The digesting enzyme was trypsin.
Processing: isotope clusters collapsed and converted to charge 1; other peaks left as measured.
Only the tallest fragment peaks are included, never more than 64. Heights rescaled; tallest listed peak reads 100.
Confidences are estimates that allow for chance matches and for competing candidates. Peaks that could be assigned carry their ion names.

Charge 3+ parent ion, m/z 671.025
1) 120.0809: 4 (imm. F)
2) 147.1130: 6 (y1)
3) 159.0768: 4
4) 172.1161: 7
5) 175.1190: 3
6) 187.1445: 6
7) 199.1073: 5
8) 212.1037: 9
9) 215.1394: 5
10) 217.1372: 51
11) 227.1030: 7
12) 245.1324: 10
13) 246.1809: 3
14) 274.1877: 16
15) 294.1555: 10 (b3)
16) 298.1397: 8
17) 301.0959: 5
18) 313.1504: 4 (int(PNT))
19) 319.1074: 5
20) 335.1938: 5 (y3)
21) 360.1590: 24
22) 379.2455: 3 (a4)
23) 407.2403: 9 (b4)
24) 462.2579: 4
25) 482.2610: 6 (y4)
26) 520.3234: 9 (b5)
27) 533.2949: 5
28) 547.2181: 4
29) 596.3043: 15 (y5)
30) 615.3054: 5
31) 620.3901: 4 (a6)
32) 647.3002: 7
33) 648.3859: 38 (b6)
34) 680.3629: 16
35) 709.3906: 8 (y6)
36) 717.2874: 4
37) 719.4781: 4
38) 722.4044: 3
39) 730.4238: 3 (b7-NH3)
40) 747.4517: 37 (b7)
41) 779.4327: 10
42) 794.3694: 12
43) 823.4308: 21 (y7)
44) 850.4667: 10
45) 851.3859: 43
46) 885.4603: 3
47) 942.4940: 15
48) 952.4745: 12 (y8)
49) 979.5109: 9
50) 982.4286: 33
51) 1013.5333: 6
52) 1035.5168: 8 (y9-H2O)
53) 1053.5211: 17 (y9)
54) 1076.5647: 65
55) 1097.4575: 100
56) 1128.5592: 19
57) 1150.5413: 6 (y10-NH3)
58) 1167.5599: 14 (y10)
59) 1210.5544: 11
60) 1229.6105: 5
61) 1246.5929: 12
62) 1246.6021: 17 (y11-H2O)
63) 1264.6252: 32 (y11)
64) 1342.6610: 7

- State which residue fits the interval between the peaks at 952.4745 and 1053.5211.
  A gap of 101.0466 fits threonine (T), residue mass 101.0477.

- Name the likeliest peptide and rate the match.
  VGHILQVPNTENINFSTK [99%]